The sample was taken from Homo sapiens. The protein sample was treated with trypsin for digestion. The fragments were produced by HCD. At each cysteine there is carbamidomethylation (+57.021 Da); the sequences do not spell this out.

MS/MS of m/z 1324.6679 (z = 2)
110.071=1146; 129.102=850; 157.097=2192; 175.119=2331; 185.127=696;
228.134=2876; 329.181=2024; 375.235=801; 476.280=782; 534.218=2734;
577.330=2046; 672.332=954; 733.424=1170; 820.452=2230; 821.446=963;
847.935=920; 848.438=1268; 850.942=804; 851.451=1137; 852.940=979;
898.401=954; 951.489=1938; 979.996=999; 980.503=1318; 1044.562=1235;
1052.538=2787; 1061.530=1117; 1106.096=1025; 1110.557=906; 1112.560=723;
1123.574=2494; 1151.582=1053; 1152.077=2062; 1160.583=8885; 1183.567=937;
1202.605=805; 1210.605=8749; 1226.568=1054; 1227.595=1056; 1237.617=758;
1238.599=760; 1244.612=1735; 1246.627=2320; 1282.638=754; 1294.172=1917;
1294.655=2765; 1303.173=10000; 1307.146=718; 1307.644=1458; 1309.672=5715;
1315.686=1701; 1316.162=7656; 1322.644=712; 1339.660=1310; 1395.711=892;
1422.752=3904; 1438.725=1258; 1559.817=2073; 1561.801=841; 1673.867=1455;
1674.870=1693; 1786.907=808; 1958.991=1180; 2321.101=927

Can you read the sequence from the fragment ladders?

The precursor appears at m/z 1324.6679 with charge 2+; its neutral mass is 2647.321 Da.

y ladder, read from the C-terminal end, beginning with water plus a proton (19.018):
y1 175.119: +156.101 = R
y3 375.235: +200.116 = a gap (could be L/I + S, or T + V, in either order)
y4 476.280: +101.045 = T
y5 577.330: +101.050 = T
y ion 733.424: +156.094 = a gap (could be R, or G + V, in either order)
y ion 820.452: +87.028 = S
y ion 951.489: +131.037 = M
y ion 1052.538: +101.049 = T
y ion 1123.574: +71.036 = A
y ion 1210.605: +87.031 = S
y ion 1309.672: +99.067 = V
y ion 1422.752: +113.080 = L/I
y ion 1559.817: +137.065 = H
y ion 1673.867: +114.050 = N
y ion 1958.991: +285.124 = a gap (could be E + R, in either order)
Whole peptide (MH+) minus the last y ion: 689.34 = an unassigned stretch

b series, N-terminal residue first, counted from a proton (1.007):
b ion 157.097: +156.090 = a gap (could be R, or G + V, in either order)
b ion 228.134: +71.037 = A
b ion 329.181: +101.047 = T
b ion 1226.568: +897.387 = an unassigned stretch
b ion 1339.660: +113.092 = L/I
b ion 1438.725: +99.065 = V

The complement of y 1958.991 lies 361.16 from b 329.181: an unassigned stretch

That gives [156.090]AT[361.16][285.124]NHLVSATMS[156.094]TT[200.116]R; these steps do not settle the rest. L is written for L/I.

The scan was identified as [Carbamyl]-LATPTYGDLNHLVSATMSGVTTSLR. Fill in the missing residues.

- [Carbamyl]-L: calculated 156.090, observed 156.090
- PTY: calculated 361.164, observed 361.16
- GDL: calculated 285.132, observed 285.124
- GV: calculated 156.090, observed 156.094
- SL: calculated 200.116, observed 200.116
Peptide mass: 2647.328 Da (calculated).

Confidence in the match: confident
Matched peaks: H immonium (110.071) | a1+ (129.102) | b1+ (157.097) | y1+ (175.119) | b2+ (228.134) | b3+ (329.181) | y3+ (375.235) | y4+ (476.280) | PTYGD internal (534.218) | y5+ (577.330) | b6-H2O+ (672.332) | y7+ (733.424) | y8+ (820.452) | y9+ (951.489) | y19++ (979.996) | y19++ isotope (980.503) | y10+ (1052.538) | y20++ (1061.530) | y11+ (1123.574) | y22-H2O++ (1151.582) | y22-NH3++ (1152.077) | y22++ (1160.583) | y23-NH3++ (1202.605) | y12+ (1210.605) | b11+ (1226.568) | b24++ (1237.617) | y24++ (1246.627) | y13+ (1309.672) | precursor-NH3++ (1316.162) | b12-NH3+ (1322.644) | b12+ (1339.660) | y14+ (1422.752) | b13+ (1438.725) | y15+ (1559.817) | y16+ (1673.867) | y16+ isotope (1674.870) | y19+ (1958.991)